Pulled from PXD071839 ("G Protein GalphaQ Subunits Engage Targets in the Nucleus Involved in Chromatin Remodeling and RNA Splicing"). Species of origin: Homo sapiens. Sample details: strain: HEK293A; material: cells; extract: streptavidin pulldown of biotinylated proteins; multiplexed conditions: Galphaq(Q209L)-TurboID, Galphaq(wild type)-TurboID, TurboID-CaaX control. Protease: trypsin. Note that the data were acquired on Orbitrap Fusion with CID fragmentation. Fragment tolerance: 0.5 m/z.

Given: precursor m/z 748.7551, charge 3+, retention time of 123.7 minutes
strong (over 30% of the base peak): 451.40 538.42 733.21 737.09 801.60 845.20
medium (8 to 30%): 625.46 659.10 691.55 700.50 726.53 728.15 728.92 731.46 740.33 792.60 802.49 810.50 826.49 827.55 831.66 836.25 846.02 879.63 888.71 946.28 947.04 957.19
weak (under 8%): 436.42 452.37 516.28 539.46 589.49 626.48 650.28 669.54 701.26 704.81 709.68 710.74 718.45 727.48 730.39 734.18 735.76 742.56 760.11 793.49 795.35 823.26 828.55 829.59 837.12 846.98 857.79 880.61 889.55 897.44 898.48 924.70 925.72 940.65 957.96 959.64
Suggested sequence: [TMTpro]-WNLLQQQTTTTSSK[TMTpro] (prob. 99%)
PTMs: a TMTpro tag on the N-terminus and a TMTpro tag on K14 | Calculated monoisotopic mass: 2243.2407 Da | Explained intensity: 43% | From protein: Keratin, type II cytoskeletal 4 (KRT4, P19013) | Residues whose order the peaks leave open: W1-L3, Q6-T8
Fragment assignments:
ion	m/z
y(1)+	451.40
y(2)+	538.42
y(3)+	625.46
y(4)+	726.53
y(5)+	827.55
b(3)+	718.45
b(4)+	831.66
b(5)+	959.64
b(8)++	659.10
b(11)-H2O++	801.60
b(12)-H2O++	845.20
b(13)-H2O++	888.71
b(3)-H2O+ or b(9)-H2O++	700.50
b(11)++ or y(5)-NH3+	810.50
y(1)+ isotope	452.37
y(2)+ isotope	539.46
y(3)+ isotope	626.48
y(4)+ isotope	727.48
y(5)+ isotope	828.55